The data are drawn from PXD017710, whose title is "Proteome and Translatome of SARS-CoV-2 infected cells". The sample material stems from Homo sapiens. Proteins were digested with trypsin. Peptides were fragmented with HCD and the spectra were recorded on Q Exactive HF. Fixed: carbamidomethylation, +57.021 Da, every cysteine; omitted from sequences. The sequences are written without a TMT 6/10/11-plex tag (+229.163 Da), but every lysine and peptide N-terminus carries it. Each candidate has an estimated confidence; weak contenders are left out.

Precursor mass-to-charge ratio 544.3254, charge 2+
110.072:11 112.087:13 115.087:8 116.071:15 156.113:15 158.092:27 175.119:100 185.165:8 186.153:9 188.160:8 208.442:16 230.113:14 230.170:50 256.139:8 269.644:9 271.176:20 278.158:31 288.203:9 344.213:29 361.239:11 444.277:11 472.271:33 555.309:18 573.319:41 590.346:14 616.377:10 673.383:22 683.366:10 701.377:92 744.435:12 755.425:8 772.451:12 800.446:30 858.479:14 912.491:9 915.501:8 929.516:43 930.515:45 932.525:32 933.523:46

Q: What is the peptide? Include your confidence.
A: NQTQVLR
P(correct): 99%
Next best: n/a

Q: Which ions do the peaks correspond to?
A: 112.09 -> imm R-NH3; 158.09 -> y1-NH3; 175.12 -> y1; 230.11 -> int QT; 230.17 -> tag ion; 271.18 -> y2-NH3; 288.20 -> y2; 344.21 -> b1; 444.28 -> a2; 472.27 -> b2; 555.31 -> b3-H2O; 573.32 -> b3; 616.38 -> y5; 673.38 -> a4; 683.37 -> b4-H2O; 701.38 -> b4; 744.44 -> y6; 772.45 -> a5; 800.45 -> b5

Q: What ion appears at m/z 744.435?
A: The identity of the m/z 744.435 peak is y6: the last 6 residues (QTQVLR), charge 1+.